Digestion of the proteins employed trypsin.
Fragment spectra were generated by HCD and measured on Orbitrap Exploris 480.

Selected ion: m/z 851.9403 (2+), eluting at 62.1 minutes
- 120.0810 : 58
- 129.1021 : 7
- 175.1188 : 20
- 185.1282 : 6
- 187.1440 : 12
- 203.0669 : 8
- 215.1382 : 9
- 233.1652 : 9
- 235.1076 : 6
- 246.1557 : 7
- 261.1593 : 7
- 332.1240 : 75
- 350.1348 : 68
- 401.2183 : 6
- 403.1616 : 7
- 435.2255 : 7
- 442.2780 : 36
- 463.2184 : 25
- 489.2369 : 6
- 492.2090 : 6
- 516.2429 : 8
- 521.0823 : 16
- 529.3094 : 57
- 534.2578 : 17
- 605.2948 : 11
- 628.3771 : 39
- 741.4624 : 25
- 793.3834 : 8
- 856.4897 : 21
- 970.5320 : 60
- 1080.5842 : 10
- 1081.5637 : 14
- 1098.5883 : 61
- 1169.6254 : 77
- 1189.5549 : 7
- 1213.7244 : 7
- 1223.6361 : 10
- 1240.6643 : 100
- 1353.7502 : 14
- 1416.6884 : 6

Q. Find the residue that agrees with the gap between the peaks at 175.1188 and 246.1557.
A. The distance between the peaks is 71.0369, which fits the residue mass of alanine (A), 71.0371.

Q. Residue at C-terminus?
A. R (arginine).

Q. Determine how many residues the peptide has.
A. Peptide length = 16 residues.

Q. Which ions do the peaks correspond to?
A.
y1+ +R	175.1188
y2+ +A	246.1557
y4+ +PV	442.2780
y5+ +S	529.3094
y6+ +V	628.3771
y7+ +I	741.4624
y8+ +D	856.4897
y9+ +N	970.5320
y10+ +Q	1098.5883
y11+ +A	1169.6254
y12+ +A	1240.6643
y13+ +I	1353.7502
b2+ +DS	203.0669
b3+ +F	350.1348
b4+ +I	463.2184
b5+ +A	534.2578
b6+ +A	605.2948
y10-H2O+	1080.5842
y10-NH3+	1081.5637
y12-NH3+	1223.6361
b3-H2O+	332.1240
b5-H2O+	516.2429
a4+	435.2255
IA internal	185.1282
FI-CO internal	233.1652
SF internal	235.1076
FI internal	261.1593
immonium F	120.0810

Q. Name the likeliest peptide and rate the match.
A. {"DSFIAAQNDIVSPVAR": "99%"}

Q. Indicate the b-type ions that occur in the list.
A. b2, b3, b4, b5 and b6.

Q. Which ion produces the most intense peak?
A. That's y12+ at m/z 1240.6643, in other words the last 12 residues (AAQNDIVSPVAR), charge 1+.